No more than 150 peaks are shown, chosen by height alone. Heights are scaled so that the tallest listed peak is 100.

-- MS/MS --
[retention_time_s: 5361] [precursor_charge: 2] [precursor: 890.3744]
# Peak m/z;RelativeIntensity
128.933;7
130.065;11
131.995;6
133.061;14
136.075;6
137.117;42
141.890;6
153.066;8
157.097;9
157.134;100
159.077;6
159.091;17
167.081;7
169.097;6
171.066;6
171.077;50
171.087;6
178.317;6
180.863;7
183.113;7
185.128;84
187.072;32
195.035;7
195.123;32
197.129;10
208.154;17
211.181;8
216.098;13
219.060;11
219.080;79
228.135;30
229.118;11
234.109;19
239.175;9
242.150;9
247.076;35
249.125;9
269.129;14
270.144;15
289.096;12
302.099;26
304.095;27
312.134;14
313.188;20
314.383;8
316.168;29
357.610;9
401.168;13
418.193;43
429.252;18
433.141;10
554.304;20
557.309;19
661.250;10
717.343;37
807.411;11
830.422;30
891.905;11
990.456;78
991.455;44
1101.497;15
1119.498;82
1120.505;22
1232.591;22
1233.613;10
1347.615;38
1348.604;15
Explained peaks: y1+ +R[Label:13C(6)15N(4)] = 185.13, y2+ +M = 316.17, y3+ +I = 429.25, y4+ +Q = 557.31, y5+ +C[Carbamidomethyl] = 717.34, y6+ +L = 830.42, y7+ +C[Carbamidomethyl] = 990.46, y8+ +E = 1119.50, y9+ +L = 1232.59, y10+ +D = 1347.62, b2+ +DM = 247.08, b3+ +G = 304.10, b4+ +E = 433.14, b6+ +DL = 661.25, y8-H2O+ = 1101.50, a2+ = 219.08, internal GE-CO = 159.08, internal GE = 187.07, internal DL = 229.12, internal QI = 242.15, internal C[Carbamidomethyl]Q = 289.10, internal GED = 302.10, y7+ iso1 = 991.46, y8+ iso1 = 1120.51
Peptide call: DMGEDLEC[Carbamidomethyl]LC[Carbamidomethyl]QIMR[Label:13C(6)15N(4)], high
Mods: carbamidomethylation on C8, carbamidomethylation on C10 and a heavy SILAC label on R14
Elemental formula: C63[13C]6H116N16[15N]4O26S4
Intensity explained: 53%
Bond coverage: 12 of 13
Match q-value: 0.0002
Species: Homo sapiens
Precursor neutral mass: 1778.734 Da
Stretches of unproven order: D1-M2

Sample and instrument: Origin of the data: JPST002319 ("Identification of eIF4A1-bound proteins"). The sample material stems from Homo sapiens. The study identifies proteins bound to the translation initiation factor eIF4A1 in HEK293 cells. Lysates from unlabelled naive cells and heavy-labelled cells expressing SBP-tagged eIF4A1 were subjected to streptavidin pulldown and pooled for a single SILAC LC-MS/MS analysis. SILAC labelling (light naive, heavy SBP-eIF4A1); streptavidin pulldown from lysates; pulldowns pooled; LC-MS/MS on Q Exactive. The sample: strain: HEK293; material: cells; extract: streptavidin pulldown; silac mix: light naive cells vs heavy SBP-tagged eIF4A1-expressing cells. Enzyme used for proteolysis: trypsin. Instrument used: Q Exactive.